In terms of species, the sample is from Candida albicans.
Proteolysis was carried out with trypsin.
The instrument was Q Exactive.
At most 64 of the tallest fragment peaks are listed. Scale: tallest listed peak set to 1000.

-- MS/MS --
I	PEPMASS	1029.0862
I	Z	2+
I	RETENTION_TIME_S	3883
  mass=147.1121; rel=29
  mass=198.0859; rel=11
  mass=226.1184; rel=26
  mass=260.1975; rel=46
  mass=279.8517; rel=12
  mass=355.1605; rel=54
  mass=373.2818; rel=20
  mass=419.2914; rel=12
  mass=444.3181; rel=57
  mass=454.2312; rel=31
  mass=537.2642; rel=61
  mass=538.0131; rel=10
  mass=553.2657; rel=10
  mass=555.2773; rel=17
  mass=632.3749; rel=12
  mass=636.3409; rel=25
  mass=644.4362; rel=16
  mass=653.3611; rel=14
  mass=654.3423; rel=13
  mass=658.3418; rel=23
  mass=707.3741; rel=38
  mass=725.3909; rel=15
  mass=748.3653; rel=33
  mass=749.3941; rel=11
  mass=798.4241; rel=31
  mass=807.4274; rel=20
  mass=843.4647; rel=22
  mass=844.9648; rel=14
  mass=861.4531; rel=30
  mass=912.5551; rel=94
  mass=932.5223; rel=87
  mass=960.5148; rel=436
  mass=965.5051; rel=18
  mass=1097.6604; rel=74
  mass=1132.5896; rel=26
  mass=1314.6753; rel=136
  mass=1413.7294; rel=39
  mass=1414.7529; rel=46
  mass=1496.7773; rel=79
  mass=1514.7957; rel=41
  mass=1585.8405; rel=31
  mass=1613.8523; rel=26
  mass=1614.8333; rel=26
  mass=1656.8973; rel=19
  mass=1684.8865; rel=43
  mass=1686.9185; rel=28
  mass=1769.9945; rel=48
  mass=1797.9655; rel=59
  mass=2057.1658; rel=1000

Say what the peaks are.
y1 at 147.1121, internal PQ at 226.1184, y2 at 260.1975, internal PQE at 355.1605, y3 at 373.2818, y4 at 444.3181, internal VPQE at 454.2312, internal PQEVT at 555.2773, y6 at 644.4362, b12^2+ at 707.3741, b6 at 748.3653, b13-NH3^2+ at 749.3941, b14-H2O^2+ at 798.4241, b14^2+ at 807.4274, b7 at 861.4531, a8 at 932.5223, b8 at 960.5148, y10 at 1097.6604, b11 at 1314.6753, b12 at 1413.7294, b13-H2O at 1496.7773, b13 at 1514.7957, b14 at 1613.8523, a15 at 1656.8973, b15 at 1684.8865, a16 at 1769.9945, b16 at 1797.9655, precursor at 2057.1658

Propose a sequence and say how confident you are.
  YIREGEIVPQEVTVALLK: 0.99

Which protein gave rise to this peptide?
Uridylate kinase (URA6, Q59KZ3), residues 143 to 160.

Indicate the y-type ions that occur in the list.
y1, y2, y3, y4, y6 and y10.

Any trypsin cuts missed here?
After R3; 1 in total.

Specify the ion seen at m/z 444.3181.
The peak at m/z 444.3181 is the ion y4, which here means the last 4 residues (ALLK), charge 1+.